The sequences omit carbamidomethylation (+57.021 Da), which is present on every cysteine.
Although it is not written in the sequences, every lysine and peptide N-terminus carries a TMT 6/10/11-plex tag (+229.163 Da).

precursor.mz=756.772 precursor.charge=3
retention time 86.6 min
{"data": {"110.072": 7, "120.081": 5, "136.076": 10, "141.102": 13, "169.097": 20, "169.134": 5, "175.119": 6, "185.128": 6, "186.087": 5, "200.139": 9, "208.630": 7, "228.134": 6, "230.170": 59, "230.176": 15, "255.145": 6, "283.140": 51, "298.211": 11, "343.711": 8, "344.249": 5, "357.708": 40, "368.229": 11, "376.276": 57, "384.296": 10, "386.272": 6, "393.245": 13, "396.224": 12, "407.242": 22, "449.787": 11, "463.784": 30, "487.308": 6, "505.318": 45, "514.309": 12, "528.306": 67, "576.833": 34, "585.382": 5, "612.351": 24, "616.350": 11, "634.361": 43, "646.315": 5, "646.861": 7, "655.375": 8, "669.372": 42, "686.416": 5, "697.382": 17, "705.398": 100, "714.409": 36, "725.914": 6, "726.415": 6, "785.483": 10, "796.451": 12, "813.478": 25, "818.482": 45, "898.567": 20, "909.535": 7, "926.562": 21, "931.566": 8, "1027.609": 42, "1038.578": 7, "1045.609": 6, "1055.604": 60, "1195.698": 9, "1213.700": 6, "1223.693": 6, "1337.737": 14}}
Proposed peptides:
#1 RAAGEVLEPANLLAEEK | 99%
Modified residues: only the fixed ones
Elemental formula: C94[13C]8H172N24[15N]2O31
Calculated mass: 2267.2891 Da
Matched intensity: 87%
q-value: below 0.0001
Precursor neutral mass: 2267.294 Da
Residues whose order the peaks leave open: A2-E5
Ions assigned:
internal-PA-CO	141.102
internal-PA	169.097
internal-LA	185.128
internal-AN	186.087
internal-NL-CO	200.139
internal-NL	228.134
tag ion	230.170
internal-PAN	283.140
internal-LLA	298.211
b5²⁺	357.708
y1	376.276
b1	386.272
internal-PANL	396.224
b6²⁺	407.242
b7²⁺	463.784
y2-H2O	487.308
y2	505.318
b8²⁺	528.306
b9²⁺	576.833
b10²⁺	612.351
y3-H2O	616.350
y3	634.361
b11²⁺	669.372
a5	686.416
b5-NH3	697.382
y4	705.398
b5	714.409
b12²⁺	725.914
b12²⁺ 13C	726.415
a6	785.483
b6-NH3	796.451
b6	813.478
y5	818.482
a7	898.567
b7-NH3	909.535
b7	926.562
y6	931.566
a8	1027.609
b8-NH3	1038.578
y7	1045.609
b8	1055.604
y9-H2O	1195.698
y9	1213.700
b10	1223.693
b11	1337.737

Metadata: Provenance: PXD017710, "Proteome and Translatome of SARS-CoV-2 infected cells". Source organism: Homo sapiens. The sample: run type: fraction series; material: cells; fraction: 3. The proteins underwent trypsin digestion. Instrument: Q Exactive HF; fragmentation: HCD.